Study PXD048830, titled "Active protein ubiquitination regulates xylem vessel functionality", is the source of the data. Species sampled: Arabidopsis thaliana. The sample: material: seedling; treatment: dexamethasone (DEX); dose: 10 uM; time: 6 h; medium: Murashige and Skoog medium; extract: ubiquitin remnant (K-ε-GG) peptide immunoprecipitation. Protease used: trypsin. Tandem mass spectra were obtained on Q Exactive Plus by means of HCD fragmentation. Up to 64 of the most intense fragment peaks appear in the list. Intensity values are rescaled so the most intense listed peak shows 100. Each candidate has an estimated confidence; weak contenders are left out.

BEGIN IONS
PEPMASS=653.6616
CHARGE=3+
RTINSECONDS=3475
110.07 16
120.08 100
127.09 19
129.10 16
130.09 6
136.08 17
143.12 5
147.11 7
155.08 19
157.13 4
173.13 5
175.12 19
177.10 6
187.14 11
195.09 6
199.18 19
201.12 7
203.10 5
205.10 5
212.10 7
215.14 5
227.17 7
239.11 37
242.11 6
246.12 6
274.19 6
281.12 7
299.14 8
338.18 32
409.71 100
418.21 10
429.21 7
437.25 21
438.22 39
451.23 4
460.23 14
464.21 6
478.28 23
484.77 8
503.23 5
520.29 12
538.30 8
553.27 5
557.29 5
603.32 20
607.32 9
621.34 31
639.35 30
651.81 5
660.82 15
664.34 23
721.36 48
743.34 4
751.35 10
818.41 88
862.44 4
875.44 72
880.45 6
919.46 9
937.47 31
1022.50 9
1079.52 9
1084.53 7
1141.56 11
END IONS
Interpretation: THVVTTPGSGFGPGGEGFVR
How sure: 0.99
Alternative assignments: none
Molecular formula: C87H131N25O27 | Cleavages seen: 15 of 19 | Species: Arabidopsis thaliana | Order not shown by the fragments: T1-H2, P7-S9, G17-F18
Assigned peaks:
immonium F	120.08
y_8^2	409.71
y_8	818.41
y_9	875.44
y_7	721.36
y_9^2	438.22
b_2	239.11
b_3	338.18
b_10	937.47
b_6-18	621.34
b_6	639.35
y_6	664.34
y_4	478.28
b_4	437.25
PG-28 internal	127.09
y_1	175.12
PG internal	155.08
immonium H	110.07
y_14^2	660.82
b_10-18^2	460.23
b_5-18	520.29
b_12	1141.56
y_5	607.32
b_10-18	919.46
y_11	1079.52
y_10	1022.50
b_5	538.30
PGSG internal	299.14
VT internal	201.12
b_11	1084.53
GPG internal	212.10
y_9-18^2	429.21
y_2	274.19
b_9	880.45
GF-28 internal	177.10
PGS internal	242.11
GF internal	205.10
y_14-18^2	651.81
VT-28 internal	173.13
TT internal	203.10
b_9-18	862.44